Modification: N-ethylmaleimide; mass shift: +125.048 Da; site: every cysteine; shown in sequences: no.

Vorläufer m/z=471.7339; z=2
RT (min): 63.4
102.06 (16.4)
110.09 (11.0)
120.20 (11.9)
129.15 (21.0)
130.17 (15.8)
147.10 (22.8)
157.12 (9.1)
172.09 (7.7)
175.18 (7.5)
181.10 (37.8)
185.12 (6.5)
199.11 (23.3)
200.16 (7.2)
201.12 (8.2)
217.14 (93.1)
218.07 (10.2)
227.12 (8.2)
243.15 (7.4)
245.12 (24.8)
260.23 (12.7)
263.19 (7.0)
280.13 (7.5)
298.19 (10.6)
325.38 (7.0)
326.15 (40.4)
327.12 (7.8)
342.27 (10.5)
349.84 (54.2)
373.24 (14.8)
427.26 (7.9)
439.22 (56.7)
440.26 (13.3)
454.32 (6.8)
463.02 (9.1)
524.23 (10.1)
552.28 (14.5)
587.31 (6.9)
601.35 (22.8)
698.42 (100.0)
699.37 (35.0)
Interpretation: DEPCLLK
Estimated probability: 98%
Formula: C41H67N9O14S; Mass error: +0.5 ppm; Intensity explained: 56%; Backbone bonds with an ion: 5 of 6; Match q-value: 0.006; Stretches of unproven order: D1-E2
Peaks accounted for:
- y1-H2O, 129.15
- y1, 147.10
- a2, 217.14
- b2-H2O, 227.12
- y2-NH3, 243.15
- b2, 245.12
- y2, 260.23
- b3, 342.27
- y5²⁺, 349.84
- y3, 373.24
- precursor-H2O²⁺, 463.02
- b4-H2O, 552.28
- y4, 601.35
- y5, 698.42
- y5 13C, 699.37

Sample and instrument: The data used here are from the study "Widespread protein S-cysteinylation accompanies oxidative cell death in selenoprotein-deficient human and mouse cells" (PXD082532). Species in the dataset: Homo sapiens and Mus musculus. The study asks whether disrupting selenocysteine metabolism upstream of GPX4 drives oxidative cell death, measuring protein S-cysteinylation. PSTK-knockout human HT-1080 cells and Txnrd1-knockout mouse Pfa1 cells were treated with or without buthionine sulfoximine to deplete glutathione, in the presence of liproxstatin-1, and cysteinylated, NEM-capped and unmodified cysteines were quantified in the same run. Recorded for this sample: extract: in-gel tryptic digest. Digestion: trypsin. Acquisition: HCD on Orbitrap Fusion Lumos. Fragments were measured at unit resolution, so match them within 0.5 m/z.